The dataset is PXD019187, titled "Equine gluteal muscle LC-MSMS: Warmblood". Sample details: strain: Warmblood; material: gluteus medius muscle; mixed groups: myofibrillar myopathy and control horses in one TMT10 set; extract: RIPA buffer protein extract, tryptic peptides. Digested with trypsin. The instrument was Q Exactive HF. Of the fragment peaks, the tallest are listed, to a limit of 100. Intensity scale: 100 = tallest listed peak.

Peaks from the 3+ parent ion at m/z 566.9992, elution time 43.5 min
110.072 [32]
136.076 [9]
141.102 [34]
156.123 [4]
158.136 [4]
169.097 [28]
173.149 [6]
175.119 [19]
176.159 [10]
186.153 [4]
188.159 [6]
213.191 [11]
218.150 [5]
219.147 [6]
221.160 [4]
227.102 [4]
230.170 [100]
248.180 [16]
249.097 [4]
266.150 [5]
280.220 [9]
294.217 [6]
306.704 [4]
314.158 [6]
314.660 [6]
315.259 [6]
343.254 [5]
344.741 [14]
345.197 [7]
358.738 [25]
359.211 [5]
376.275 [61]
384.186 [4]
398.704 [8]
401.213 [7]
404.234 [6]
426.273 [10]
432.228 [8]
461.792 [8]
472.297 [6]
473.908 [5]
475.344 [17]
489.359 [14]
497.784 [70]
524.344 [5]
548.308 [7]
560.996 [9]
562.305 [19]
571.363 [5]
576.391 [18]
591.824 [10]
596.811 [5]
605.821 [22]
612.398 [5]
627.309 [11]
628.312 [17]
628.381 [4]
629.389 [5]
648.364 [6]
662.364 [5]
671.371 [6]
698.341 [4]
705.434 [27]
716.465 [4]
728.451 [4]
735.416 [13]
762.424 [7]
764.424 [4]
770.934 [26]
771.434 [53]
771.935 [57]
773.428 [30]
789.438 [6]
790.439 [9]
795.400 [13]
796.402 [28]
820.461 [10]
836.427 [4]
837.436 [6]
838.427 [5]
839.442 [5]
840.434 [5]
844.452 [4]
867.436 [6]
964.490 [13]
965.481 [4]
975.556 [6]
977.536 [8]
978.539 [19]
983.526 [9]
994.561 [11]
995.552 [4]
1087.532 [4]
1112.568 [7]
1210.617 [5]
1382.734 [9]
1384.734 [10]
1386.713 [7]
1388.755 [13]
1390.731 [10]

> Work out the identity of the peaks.
376.275 [y1 +K(tmt)]; 489.359 [y2 +I]; 576.391 [y3 +S]; 705.434 [y4 +E]; 820.461 [y5 +D]; 983.526 [y6 +Y]; 1112.568 [y7 +E]; 294.217 [b1^2 +(tmt)-K(tmt)]; 716.465 [b2 +E]; 358.738 [b2^2]; 994.561 [b4 +YD]; 497.784 [b4^2]; 562.305 [b5^2 +E]; 605.821 [b6^2 +S]; 662.364 [b7^2 +I]; 977.536 [b4-NH3]; 596.811 [b6-H2O^2]; 560.996 [precursor-H2O^3]; 136.076 [immonium Y]; 230.170 [whole tag]

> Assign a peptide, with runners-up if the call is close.
  (tmt)-K(tmt)EYDESIK(tmt) - 99%

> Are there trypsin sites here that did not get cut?
It contains 1, located after K1.